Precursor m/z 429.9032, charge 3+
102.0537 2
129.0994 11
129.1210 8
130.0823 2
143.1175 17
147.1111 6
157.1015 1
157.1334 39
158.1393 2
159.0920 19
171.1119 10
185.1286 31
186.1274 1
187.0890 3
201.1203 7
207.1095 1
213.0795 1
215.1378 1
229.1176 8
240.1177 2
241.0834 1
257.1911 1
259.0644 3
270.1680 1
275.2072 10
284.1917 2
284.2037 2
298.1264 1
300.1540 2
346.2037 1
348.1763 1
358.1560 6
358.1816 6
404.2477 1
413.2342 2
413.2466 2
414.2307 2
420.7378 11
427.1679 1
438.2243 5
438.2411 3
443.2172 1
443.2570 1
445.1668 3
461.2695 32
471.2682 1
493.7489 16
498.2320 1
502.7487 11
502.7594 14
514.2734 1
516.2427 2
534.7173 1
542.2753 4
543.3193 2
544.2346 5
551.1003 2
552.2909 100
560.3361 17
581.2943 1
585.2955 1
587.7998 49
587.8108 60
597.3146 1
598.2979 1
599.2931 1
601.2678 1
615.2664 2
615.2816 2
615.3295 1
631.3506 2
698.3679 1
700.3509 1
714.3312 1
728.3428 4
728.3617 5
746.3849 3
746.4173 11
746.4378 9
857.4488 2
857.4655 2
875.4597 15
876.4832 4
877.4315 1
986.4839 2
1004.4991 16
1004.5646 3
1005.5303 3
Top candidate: LAVEEWVGEKK [99%]
Modifications: none
Calculated mass: 1286.6871 Da
Error: +0.6 ppm
Intensity explained: 74%
Cleavages seen: 10 of 10
Order taken from the database: none
Ion assignments: [(102.05, "imm. E"), (129.10, "y1-H2O"), (130.08, "y1-NH3"), (143.12, "internal-AV-CO"), (147.11, "y1"), (157.13, "a2"), (158.14, "a2+i"), (159.09, "imm. W"), (171.11, "internal-AV"), (185.13, "b2"), (201.12, "internal-VE-CO"), (229.12, "internal-VE"), (275.21, "y2"), (284.19, "b3"), (300.15, "internal-AVE"), (358.16, "internal-VEE"), (404.25, "y3"), (413.23, "b4"), (414.23, "internal-VGEK"), (438.24, "y7(2+)"), (443.26, "y4-H2O"), (445.17, "internal-EEW"), (461.27, "y4"), (493.75, "y8-H2O(2+)"), (502.76, "y8(2+)"), (542.28, "b5"), (543.32, "y5-NH3"), (544.23, "internal-VEEW"), (552.29, "y9(2+)"), (560.34, "y5"), (587.81, "y10(2+)"), (728.36, "b6"), (746.42, "y6"), (857.45, "y7-H2O"), (875.46, "y7"), (986.48, "y8-H2O"), (1004.50, "y8")]

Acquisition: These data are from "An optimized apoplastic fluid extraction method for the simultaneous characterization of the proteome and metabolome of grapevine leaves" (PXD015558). The analysed material came from Vitis vinifera. The digesting enzyme was trypsin. Instrument used: TripleTOF 6600.